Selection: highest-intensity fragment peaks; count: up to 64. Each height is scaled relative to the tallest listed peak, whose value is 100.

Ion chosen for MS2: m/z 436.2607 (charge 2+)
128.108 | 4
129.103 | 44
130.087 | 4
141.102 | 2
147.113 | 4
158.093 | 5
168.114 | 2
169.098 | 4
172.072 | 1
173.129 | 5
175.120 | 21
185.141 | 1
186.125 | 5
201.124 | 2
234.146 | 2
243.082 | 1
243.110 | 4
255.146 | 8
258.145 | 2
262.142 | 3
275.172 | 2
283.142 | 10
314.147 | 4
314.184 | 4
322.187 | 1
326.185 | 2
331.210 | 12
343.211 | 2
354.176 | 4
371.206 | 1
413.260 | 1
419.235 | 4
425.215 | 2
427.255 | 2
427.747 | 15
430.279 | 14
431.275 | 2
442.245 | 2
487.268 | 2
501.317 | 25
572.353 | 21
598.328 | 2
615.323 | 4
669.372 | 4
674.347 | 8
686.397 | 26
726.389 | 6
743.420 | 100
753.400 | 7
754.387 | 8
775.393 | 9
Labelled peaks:
- y1-NH3, 158.093
- b2-H2O, 168.114
- b2-NH3, 169.098
- int GN, 172.072
- y1, 175.120
- b2, 186.125
- int GNA, 243.110
- b3-NH3, 283.142
- int GNAA, 314.147
- y3-NH3, 314.184
- y3, 331.210
- a4, 343.211
- b4-NH3, 354.176
- b4, 371.206
- b5-NH3, 425.215
- precursor-H2O++, 427.255
- precursor-NH3++, 427.747
- y4, 430.279
- b5, 442.245
- y5, 501.317
- y6, 572.353
- b7, 598.328
- y7-NH3, 669.372
- y7, 686.397
- y8-NH3, 726.389
- y8, 743.420
Candidates, best first:
- KGNAAVGVR	0.99
Modifications: none; Formula: C36H66N14O11; Precursor error: +3.8 ppm; Backbone bonds with an ion: 8 of 8

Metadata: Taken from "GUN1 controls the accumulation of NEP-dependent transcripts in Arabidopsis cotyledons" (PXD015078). Sample organism: Arabidopsis thaliana. Sample conditions: strain: Col-0; genotype: wild type; material: seedlings (cotyledons); treatment: lincomycin; time: 6 days after sowing; extract: soluble protein fraction. Digestion of the proteins employed trypsin. Instrument of acquisition: Q Exactive.